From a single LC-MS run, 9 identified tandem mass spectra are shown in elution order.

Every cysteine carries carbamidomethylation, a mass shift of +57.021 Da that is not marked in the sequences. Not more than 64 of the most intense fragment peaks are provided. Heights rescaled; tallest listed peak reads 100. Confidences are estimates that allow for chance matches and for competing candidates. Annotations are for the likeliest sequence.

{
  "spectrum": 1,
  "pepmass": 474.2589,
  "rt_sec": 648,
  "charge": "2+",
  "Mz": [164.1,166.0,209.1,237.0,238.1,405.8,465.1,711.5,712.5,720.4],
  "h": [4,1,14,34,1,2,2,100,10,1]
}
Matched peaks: 711.5 = y7 | 237.0 = b2 +HV | 209.1 = a2 | 712.5 = y7 iso1
Top candidate: HVPGPEGVR
Est. probability: 0.90
Matched intensity: 94% | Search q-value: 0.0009 | Order not shown by the fragments: H1-V2, P3-R9

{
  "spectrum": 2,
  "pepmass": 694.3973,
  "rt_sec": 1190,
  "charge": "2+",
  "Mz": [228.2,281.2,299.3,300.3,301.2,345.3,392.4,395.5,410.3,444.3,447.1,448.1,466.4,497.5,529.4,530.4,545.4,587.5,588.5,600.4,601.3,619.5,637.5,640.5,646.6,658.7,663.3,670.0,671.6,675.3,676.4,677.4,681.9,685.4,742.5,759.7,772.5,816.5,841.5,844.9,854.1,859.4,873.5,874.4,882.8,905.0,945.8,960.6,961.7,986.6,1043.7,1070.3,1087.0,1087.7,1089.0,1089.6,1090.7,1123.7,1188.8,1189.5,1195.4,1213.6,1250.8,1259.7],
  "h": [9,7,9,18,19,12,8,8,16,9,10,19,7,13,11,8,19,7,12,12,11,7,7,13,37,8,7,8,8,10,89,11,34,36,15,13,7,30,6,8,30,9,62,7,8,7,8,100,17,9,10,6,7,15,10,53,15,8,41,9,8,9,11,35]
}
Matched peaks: 345.3 = y3 +AVR | 444.3 = y4 +V | 545.4 = y5 +T | 646.6 = y6 +T | 759.7 = y7 +L | 816.5 = y8 +G | 873.5 = y9 +G | 960.6 = y10 +S | 1089.6 = y11 +E | 1188.8 = y12 +V | 1259.7 = y13 +A | 299.3 = b3 +KAV | 742.5 = b8 | 1043.7 = b11 +TTV | 1213.6 = b13 +AV | 281.2 = b3-H2O | 410.3 = b4-H2O | 497.5 = b5-H2O | 685.4 = parent-H2O++ | 874.4 = y9 iso1 | 961.7 = y10 iso1 | 1090.7 = y11 iso1
Top candidate: KAVESGGLTTVAVR
Est. probability: 0.99
Matched intensity: 52% | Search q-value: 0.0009 | Order not shown by the fragments: A12-V13

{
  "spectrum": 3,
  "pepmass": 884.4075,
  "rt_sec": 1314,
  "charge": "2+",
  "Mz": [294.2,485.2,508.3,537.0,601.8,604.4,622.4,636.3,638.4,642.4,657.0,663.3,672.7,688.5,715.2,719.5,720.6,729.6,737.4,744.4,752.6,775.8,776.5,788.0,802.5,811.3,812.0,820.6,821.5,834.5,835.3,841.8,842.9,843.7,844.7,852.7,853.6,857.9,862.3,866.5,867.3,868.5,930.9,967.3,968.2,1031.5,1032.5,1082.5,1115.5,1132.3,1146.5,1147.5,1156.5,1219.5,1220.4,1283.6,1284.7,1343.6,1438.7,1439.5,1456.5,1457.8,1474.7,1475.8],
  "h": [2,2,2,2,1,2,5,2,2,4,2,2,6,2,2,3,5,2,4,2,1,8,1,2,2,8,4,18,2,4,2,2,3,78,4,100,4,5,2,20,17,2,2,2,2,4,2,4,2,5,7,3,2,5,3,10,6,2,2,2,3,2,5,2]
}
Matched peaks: 294.2 = y2 +M[Oxidation]K | 508.3 = y4 +TI | 636.3 = y5 +Q | 1031.5 = y8 +TM[Oxidation]F | 1146.5 = y9 +D | 1283.6 = y10 +H | 642.4 = y10++ | 485.2 = b5 | 622.4 = b6 +H | 737.4 = b7 +D | 1474.7 = b13 | 604.4 = b6-H2O | 1115.5 = b10-NH3 | 1343.6 = b12-H2O | 1457.8 = b13-NH3 | 775.8 = y13-H2O++ or y13-NH3++ | 1032.5 = y8 iso1 | 1147.5 = y9 iso1 | 1284.7 = y10 iso1 | 1475.8 = b13 iso1
Top candidate: EAQGVHDTM[Oxidation]FQTIM[Oxidation]K
Est. probability: 0.99
Matched intensity: 18% | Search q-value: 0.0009 | Order not shown by the fragments: E1-V5, T8-F10, T12-I13, M14-K15

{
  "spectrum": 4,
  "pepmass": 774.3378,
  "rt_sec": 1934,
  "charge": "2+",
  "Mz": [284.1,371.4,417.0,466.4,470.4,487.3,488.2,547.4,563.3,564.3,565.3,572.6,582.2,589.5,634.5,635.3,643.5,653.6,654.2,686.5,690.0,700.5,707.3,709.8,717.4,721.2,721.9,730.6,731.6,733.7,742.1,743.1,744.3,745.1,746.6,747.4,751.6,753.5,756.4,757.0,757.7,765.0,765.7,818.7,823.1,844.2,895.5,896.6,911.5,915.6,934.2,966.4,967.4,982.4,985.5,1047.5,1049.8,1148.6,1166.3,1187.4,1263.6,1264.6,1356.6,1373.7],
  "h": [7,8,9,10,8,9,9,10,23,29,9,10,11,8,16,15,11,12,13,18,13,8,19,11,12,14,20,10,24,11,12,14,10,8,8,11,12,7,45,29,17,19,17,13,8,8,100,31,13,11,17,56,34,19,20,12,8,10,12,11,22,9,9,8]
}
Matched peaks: 547.4 = y5 | 707.3 = y6 +C | 895.5 = y8 +GM | 966.4 = y9 +A | 582.2 = b5 | 1187.4 = b11 | 1373.7 = b13 +SV | 1148.6 = y11-H2O | 564.3 = b5-H2O | 635.3 = b6-H2O | 565.3 = b5-H2O iso1 | 896.6 = y8 iso1 | 967.4 = y9 iso1
Top candidate: YAM[Oxidation]SLAGMCDASVR
Est. probability: 0.99
Matched intensity: 33% | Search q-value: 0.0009 | Order not shown by the fragments: Y1-L5, G7-M8, D10-A11, S12-V13

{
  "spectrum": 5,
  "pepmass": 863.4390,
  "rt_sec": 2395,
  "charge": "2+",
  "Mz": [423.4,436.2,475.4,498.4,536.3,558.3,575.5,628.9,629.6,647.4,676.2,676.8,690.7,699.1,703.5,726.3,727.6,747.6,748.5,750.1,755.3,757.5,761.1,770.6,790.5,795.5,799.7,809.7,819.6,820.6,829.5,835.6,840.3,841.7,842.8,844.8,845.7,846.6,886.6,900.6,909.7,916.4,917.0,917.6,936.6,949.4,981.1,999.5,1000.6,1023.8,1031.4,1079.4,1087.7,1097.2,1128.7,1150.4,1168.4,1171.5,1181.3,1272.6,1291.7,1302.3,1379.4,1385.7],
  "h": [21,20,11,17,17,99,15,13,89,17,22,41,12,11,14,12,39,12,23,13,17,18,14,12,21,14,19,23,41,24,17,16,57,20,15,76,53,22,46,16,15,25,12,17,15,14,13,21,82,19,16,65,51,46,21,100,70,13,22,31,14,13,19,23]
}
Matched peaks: 558.3 = y5 | 629.6 = y6 +A | 829.5 = y8 +TV | 886.6 = y9 +G | 999.5 = y10 +I | 1128.7 = y11 +E | 1291.7 = y12 +Y | 840.3 = b7 | 1168.4 = b11 | 1079.4 = b10-H2O | 1150.4 = b11-H2O
Top candidate: YAAEYEIGTVAPNSKL
Est. probability: 0.99
Matched intensity: 33% | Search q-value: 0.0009 | Order not shown by the fragments: Y1-E4, T9-V10, P12-L16

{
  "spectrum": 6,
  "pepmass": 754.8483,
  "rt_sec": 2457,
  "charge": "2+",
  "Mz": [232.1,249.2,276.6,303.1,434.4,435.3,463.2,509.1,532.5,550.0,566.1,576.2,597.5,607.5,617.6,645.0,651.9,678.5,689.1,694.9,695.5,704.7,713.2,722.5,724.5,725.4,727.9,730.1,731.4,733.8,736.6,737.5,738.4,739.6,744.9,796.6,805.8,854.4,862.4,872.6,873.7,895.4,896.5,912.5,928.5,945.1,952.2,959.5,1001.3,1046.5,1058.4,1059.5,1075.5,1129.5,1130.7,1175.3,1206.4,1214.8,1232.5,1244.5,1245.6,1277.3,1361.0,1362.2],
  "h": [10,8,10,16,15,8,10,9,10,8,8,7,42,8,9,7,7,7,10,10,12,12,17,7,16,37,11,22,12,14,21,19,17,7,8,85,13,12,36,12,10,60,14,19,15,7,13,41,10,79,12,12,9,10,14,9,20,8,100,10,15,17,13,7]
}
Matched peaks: 232.1 = y2 +GR | 303.1 = y3 +A | 434.4 = y4 +M | 597.5 = y5 +Y | 725.4 = y6 +Q | 796.6 = y7 +A | 959.5 = y8 +Y | 1046.5 = y9 +S | 1232.5 = y11 +GE | 463.2 = b4 | 550.0 = b5 +S | 713.2 = b6 +Y | 912.5 = b8 +AQ | 1075.5 = b9 +Y | 1206.4 = b10 +M | 1214.8 = y11-H2O | 532.5 = b5-H2O | 695.5 = b6-H2O | 895.4 = b8-NH3 | 1058.4 = b9-NH3 | 249.2 = a2 | 896.5 = b8-NH3 iso1
Top candidate: YIGESYAQYMAGR
Est. probability: 0.99
Matched intensity: 56% | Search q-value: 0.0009 | Order not shown by the fragments: Y1-I2, G3-E4, G12-R13

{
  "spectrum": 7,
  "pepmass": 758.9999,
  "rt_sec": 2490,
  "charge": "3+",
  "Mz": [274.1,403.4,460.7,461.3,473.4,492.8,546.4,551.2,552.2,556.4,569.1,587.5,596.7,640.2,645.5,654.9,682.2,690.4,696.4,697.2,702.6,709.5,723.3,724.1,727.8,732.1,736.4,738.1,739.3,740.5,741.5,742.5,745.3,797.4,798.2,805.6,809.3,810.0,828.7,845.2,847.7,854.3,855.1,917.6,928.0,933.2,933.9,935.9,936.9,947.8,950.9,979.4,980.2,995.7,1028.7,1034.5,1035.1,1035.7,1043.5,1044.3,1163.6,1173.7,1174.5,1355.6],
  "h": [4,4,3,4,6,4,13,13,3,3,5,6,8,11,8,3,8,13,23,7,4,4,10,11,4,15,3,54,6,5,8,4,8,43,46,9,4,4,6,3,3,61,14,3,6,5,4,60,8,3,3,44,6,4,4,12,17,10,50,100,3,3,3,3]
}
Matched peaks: 546.4 = y4 | 645.5 = y5 +V | 805.6 = y6 +C | 403.4 = y6++ | 596.7 = y9++ +RDD | 640.2 = y10++ +S | 797.4 = y13++ +SDL | 854.3 = y14++ +I | 935.9 = y15++ +Y | 979.4 = y16++ +S | 1043.5 = y17++ +E | 1355.6 = b11 | 1034.5 = y17-H2O++ | 741.5 = a6 | 696.4 = y11++ or y17+++
Top candidate: [Acetyl]-M[Oxidation]ESYISDLSRDDCVYHAR
Est. probability: 0.99
Matched intensity: 43% | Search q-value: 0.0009 | Order not shown by the fragments: S6-L8, R10-D11, Y15-R18

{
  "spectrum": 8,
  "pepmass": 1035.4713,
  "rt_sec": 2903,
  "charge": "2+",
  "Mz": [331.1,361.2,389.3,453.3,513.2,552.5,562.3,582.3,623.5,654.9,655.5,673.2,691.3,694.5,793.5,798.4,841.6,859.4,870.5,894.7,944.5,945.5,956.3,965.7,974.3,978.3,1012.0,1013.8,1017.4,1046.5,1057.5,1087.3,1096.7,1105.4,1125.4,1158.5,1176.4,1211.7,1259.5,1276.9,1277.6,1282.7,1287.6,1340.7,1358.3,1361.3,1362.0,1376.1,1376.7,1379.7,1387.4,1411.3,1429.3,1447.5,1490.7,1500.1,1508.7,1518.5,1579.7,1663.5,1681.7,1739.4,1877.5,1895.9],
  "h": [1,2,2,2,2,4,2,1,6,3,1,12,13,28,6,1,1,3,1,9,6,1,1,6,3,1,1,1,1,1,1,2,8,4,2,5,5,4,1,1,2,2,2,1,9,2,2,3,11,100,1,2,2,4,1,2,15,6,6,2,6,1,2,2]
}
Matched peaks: 389.3 = y3 +TLR | 1096.7 = y10 | 1211.7 = y11 +D | 1282.7 = y12 +A | 1379.7 = y13 +P | 1508.7 = y14 +E | 1579.7 = y15 +A | 331.1 = b4 | 562.3 = b6 +CA | 691.3 = b7 +E | 859.4 = b9 +PA | 974.3 = b10 +D | 1681.7 = b17 | 1490.7 = y14-H2O | 673.2 = b7-H2O | 956.3 = b10-H2O
Top candidate: SGADCAEPADM[Oxidation]ATVAAFTLR
Est. probability: 0.90
Matched intensity: 52% | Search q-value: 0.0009 | Order not shown by the fragments: S1-D4, M11-F17, T18-R20

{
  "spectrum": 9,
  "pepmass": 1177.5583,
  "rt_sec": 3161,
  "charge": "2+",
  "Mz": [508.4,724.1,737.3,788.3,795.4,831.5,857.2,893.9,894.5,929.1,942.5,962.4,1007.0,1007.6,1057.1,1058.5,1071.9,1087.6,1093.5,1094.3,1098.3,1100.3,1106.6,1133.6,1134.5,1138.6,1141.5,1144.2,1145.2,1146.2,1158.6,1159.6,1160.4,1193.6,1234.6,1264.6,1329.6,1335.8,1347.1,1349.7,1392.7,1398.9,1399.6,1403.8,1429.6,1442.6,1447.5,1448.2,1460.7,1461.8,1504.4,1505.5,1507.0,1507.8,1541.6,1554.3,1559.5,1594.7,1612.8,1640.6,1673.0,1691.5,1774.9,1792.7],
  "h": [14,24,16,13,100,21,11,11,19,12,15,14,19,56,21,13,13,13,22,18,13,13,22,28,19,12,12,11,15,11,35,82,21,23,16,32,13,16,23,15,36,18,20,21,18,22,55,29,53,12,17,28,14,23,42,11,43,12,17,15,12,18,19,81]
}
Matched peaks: 508.4 = y4 | 724.1 = y6 +SE | 795.4 = y7 +A | 894.5 = y8 +V | 1007.6 = y9 +I | 1106.6 = y10 +V | 1193.6 = y11 +S | 1264.6 = y12 +A | 1335.8 = y13 +A | 1392.7 = y14 +G | 1507.8 = y15 +D | 1594.7 = y16 +S | 1792.7 = y18 +PT | 1057.1 = y20++ +CC | 962.4 = b8 | 1460.7 = b14 | 1559.5 = b15 +V | 1774.9 = y18-H2O | 1329.6 = b13-H2O | 1442.6 = b14-H2O | 1541.6 = b15-H2O | 1612.8 = b16-H2O | 1461.8 = b14 iso1
Top candidate: LQCCPTSDGAASVIVASEDFVK
Est. probability: 0.99
Matched intensity: 47% | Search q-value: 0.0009 | Order not shown by the fragments: L1-Q2, P5-T6, S17-E18, D19-K22

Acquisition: The study examines how salt (NaCl) concentration in the growth medium affects squalene metabolism in the thraustochytrid Thraustochytrium sp. ATCC 26185. Cells grown at 0 and 5 g/L NaCl were harvested at the point of highest specific squalene productivity and compared by fractionated proteomics. Sample details: organism: Thraustochytrium sp; strain: ATCC 26185; material: cells; treatment: NaCl 0 g/L. Digestion protease: trypsin. MS2 fragmentation method: CID. The fragment scans are low resolution (about ±0.5 m/z).